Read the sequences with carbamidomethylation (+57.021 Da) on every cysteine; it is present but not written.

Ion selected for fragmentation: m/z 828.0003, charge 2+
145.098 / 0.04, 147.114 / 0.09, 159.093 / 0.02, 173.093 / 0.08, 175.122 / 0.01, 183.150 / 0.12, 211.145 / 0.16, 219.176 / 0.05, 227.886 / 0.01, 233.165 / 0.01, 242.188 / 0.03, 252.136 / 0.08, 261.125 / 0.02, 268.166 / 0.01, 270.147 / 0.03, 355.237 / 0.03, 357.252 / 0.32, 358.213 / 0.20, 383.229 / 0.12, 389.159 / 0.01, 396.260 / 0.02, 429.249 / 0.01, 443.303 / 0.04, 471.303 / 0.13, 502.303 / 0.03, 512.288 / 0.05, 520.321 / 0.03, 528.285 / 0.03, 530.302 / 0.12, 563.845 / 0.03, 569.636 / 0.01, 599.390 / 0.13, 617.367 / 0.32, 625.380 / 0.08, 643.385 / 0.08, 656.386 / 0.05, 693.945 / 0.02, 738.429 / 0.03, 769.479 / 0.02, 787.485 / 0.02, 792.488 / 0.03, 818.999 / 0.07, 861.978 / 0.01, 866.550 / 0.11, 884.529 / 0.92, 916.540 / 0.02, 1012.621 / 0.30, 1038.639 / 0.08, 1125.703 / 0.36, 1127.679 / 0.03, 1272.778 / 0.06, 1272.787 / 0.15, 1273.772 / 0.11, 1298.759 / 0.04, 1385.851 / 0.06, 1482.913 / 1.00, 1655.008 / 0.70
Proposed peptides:
1. ATPLFLKPGIPYPIK (99%)
Modifications: none | Intensity explained: 87% | Protein: Complement C5 (C5, P01031) | Protein's organism: Homo sapiens | Neutral mass: 1653.986 Da | Termini: one end was not made by the enzyme | Stretches of unproven order: G9-I10, P13-I14
Ion assignments:
147.114	y1
357.252	y3
520.321	y4
617.367	y5
787.485	y7
884.529	y8
1012.621	y9
1125.703	y10
1272.778	y11
1385.851	y12
1482.913	y13
792.488	y14 2+
173.093	b2
270.147	b3
383.229	b4
530.302	b5
643.385	b6
1038.639	b10
1298.759	b12
242.188	y2-H2O
502.303	y4-H2O
252.136	b3-H2O
512.288	b5-H2O
625.380	b6-H2O
145.098	a2
355.237	a4
818.999	precursor-H2O 2+
1655.008	precursor
183.150	internal PL-CO
211.145	internal PL
261.125	internal PY
268.166	internal PGI
358.213	internal PLF
396.260	internal LKPG
471.303	internal PLFL
528.285	internal PGIPY

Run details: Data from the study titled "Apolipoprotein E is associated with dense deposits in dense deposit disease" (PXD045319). The biological material was derived from Homo sapiens. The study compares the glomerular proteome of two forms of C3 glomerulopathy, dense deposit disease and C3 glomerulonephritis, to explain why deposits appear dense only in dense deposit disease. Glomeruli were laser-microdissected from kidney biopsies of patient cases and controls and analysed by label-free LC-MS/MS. Sample details: material: laser-microdissected glomeruli (FFPE kidney biopsy); clinical group: dense deposit disease. Peptides were produced with trypsin as the protease.